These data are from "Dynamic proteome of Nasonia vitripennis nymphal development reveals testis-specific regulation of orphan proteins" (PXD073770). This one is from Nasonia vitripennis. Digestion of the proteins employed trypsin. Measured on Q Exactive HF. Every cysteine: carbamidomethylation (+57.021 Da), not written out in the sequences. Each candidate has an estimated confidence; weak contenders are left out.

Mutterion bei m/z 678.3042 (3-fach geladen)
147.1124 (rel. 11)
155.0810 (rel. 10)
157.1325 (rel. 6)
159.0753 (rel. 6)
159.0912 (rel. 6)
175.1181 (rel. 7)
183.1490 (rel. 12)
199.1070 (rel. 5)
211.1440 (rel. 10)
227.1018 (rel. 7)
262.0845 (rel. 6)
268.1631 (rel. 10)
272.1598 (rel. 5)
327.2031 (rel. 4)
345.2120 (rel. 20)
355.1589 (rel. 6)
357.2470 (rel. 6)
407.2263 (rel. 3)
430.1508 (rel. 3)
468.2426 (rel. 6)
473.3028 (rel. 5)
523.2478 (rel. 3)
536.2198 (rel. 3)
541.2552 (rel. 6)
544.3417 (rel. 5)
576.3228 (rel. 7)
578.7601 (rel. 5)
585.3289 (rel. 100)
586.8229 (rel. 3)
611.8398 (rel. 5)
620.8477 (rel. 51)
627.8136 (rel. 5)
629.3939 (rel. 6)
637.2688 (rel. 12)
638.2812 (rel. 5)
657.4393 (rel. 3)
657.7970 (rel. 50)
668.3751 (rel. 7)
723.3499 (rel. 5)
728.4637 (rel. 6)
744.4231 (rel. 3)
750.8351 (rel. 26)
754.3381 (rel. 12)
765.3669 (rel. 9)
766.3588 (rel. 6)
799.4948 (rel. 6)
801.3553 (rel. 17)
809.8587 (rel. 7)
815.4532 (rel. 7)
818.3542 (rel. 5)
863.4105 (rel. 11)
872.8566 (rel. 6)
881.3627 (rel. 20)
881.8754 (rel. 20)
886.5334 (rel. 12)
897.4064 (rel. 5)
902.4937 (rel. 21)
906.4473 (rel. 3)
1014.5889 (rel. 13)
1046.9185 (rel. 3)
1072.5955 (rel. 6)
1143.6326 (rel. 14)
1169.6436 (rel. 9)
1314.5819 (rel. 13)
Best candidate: TGICTWPDEAHKTGCGSR - 99%
Monoisotopic mass: 2031.8891 Da
Error: +0.8 ppm
Intensity explained: 26%
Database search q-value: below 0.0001
Measured neutral mass: 2031.891 Da
Order taken from the database: T1-G2, P7-H11, G14-S17
Fragment annotation: 657.80 -> y12++; 750.84 -> y13++; 881.36 -> y15++; 801.36 -> y14++; 1314.58 -> y12; 637.27 -> y6; 765.37 -> y7; 175.12 -> y1; 159.08 -> b2; 872.86 -> y15-NH3++; 159.09 -> Imm-W; 272.16 -> b3; 536.22 -> y5
Probable co-eluting peptide: LPEGASAALAKPTK, charge 2, m/z 677.39; its peaks: 147.11 -> y1; 211.14 -> b2; 345.21 -> y3; 468.24 -> b5; 473.30 -> y4; 544.34 -> y5; 728.46 -> y7; 799.49 -> y8; 886.53 -> y9; 1014.59 -> y11; 1143.63 -> y12